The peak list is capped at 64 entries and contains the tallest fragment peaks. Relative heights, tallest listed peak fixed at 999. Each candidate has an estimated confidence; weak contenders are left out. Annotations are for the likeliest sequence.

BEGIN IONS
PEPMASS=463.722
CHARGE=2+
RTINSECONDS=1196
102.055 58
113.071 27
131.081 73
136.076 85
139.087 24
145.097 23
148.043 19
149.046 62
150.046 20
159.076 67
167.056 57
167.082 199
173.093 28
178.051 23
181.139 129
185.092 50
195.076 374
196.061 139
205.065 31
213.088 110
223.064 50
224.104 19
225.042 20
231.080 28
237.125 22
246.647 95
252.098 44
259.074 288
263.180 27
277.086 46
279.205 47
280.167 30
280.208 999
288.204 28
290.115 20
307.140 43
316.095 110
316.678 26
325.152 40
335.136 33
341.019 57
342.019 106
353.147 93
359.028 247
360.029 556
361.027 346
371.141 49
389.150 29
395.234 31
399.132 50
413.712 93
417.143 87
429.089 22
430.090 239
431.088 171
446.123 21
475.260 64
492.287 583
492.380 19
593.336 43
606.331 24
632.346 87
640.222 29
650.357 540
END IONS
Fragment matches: 102.055: a1, 131.081: int(GT-CO), 159.076: int(GT), 181.139: y1, 205.065: int(M(+15.99)G), 213.088: b2-CH4SO, 246.647: y4(2+), 259.074: b2-H2O, 263.180: y2-NH3, 277.086: b2, 280.208: y2, 316.095: b3-H2O, 316.678: y6-H2O(2+), 395.234: y3, 417.143: b4-H2O, 475.260: y4-NH3, 492.287: y4, 593.336: y5, 632.346: y6-H2O, 650.357: y6
Top hit: EM(+15.99)GTPDVR(+6.02) - high
PTMs: oxidation on M2 and a heavy SILAC label on R8
Share of listed intensity explained: 49%
Bond coverage: 6 of 7
Protein: Large ribosomal subunit protein eL31 (RPL31, P62899)
Protein positions: 56-63
Species: Homo sapiens
Order not shown by the fragments: E1-M2

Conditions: Sample: Homo sapiens. Sample details: strain: HAP1; material: cells; dose: 5 µM; time: 4 hours; extract: diGly (ubiquitin remnant) peptide enrichment. The sample was digested using trypsin. Mass spectrometer Q Exactive Plus, fragmentation HCD.